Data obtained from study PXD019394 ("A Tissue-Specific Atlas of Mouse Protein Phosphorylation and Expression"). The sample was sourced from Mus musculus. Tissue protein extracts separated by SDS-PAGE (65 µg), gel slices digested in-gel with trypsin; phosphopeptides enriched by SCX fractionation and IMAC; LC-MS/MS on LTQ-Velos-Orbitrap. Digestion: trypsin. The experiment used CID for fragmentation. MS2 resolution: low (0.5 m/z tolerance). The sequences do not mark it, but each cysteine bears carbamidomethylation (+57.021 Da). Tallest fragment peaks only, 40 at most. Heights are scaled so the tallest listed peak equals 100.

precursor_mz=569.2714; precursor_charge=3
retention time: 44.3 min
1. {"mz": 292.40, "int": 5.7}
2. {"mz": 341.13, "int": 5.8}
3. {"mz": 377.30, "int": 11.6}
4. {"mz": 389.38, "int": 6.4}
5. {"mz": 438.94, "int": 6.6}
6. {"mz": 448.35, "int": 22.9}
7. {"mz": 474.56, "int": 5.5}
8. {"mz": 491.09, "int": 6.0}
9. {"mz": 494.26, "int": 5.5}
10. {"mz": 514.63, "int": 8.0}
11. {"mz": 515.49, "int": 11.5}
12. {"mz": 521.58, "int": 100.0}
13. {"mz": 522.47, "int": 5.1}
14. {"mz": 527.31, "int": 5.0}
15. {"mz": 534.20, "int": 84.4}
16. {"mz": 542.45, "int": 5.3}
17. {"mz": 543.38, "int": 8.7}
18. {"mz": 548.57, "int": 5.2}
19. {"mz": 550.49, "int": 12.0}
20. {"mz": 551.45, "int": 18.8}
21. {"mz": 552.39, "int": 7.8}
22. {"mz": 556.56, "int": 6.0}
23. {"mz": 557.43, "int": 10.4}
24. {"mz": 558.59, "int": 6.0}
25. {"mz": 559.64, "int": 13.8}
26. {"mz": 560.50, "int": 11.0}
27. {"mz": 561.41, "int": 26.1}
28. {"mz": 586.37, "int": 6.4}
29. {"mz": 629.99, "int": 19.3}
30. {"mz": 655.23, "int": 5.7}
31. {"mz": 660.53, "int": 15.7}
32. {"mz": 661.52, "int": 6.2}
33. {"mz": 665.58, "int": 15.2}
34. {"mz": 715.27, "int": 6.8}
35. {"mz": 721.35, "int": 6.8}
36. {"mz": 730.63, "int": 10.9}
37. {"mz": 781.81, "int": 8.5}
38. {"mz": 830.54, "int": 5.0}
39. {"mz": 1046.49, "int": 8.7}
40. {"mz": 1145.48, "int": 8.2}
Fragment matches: 377.30 -> y3, 448.35 -> y4, 561.41 -> y5, 660.53 -> y6, 438.94 -> y8²⁺, 586.37 -> b5, 715.27 -> b6, 830.54 -> b7, 1046.49 -> b9, 1145.48 -> b10, 629.99 -> b11²⁺, 665.58 -> b12²⁺, 543.38 -> y5-H2O, 730.63 -> y13-H2O²⁺, 661.52 -> y6 13C
Best candidate: VEEVEEDSEVLATEK (prob. 0.99)
Formula: C71H116N16O32; Explained intensity: 33%; Bond coverage: 7 of 14; Protein match: A-kinase anchor protein 12 (Akap12, Q9WTQ5); Position in protein: 1052-1066